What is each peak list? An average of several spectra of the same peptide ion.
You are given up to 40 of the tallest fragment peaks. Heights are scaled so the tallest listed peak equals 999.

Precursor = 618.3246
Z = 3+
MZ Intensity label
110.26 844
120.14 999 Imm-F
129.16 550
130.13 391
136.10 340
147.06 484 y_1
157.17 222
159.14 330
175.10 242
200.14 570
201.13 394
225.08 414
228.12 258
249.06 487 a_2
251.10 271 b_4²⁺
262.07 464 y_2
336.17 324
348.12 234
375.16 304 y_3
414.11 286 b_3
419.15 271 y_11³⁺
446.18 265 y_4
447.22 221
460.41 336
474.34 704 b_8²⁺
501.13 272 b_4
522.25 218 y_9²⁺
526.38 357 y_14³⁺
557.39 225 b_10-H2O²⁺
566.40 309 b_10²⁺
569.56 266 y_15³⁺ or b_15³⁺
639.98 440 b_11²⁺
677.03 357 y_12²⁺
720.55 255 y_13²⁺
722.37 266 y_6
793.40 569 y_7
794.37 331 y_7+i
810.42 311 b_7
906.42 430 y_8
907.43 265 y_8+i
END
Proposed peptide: FEHSPVLHLAFEALDK
Match probability: 0.99
Next best: none

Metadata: The biological source of the sample is Zea mays. Fragmentation: HCD. MS2 resolution: low (0.5 m/z tolerance).